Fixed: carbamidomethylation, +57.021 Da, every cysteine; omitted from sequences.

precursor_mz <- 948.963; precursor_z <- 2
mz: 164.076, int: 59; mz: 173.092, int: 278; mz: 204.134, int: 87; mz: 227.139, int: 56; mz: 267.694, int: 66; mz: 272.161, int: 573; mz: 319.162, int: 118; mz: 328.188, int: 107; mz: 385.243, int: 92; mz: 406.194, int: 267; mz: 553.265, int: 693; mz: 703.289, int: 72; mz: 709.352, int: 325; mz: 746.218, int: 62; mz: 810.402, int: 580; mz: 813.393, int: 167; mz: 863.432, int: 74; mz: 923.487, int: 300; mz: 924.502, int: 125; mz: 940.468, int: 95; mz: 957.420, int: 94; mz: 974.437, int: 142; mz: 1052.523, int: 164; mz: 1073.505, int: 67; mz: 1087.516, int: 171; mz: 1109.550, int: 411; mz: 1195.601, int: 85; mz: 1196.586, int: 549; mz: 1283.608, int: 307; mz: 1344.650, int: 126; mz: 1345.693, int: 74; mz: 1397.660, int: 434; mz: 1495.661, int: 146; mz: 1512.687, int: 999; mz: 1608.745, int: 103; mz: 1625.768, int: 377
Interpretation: TAVIDNSSGQ[Deamidated]ITGVFSN[Deamidated]GK (0.99)
PTMs: deamidation on Q10 and deamidation on N17
Chemical formula: C80H129N21O32
Calculated monoisotopic mass: 1895.9113 Da
Matched intensity: 90%
Bond coverage: 15 of 18
Protein's organism: Ferrimicrobium acidiphilum
Precursor neutral mass: 1895.911 Da
Ions assigned: b2 = 173.092, y2 = 204.134, b3 = 272.161, y3 = 319.162, int VID = 328.188, b4 = 385.243, y4 = 406.194, y5 = 553.265, y7 = 709.352, y8 = 810.402, y16(2+) = 813.393, y9 = 923.487, b10-17 = 957.420, b10 = 974.437, y10 = 1052.523, b11 = 1087.516, y11 = 1109.550, y12 = 1196.586, y13 = 1283.608, b14 = 1344.650, y14 = 1397.660, y15-17 = 1495.661, y15 = 1512.687, y16-17 = 1608.745, y16 = 1625.768

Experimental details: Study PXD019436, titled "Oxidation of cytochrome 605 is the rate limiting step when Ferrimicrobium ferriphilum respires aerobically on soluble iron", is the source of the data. The specimen is from Ferrimicrobium acidiphilum DSM 19497. Conditions of this sample: strain: DSM 19497; material: cells. Proteins were subjected to digestion with trypsin. How were the spectra acquired? On Orbitrap Fusion, using HCD.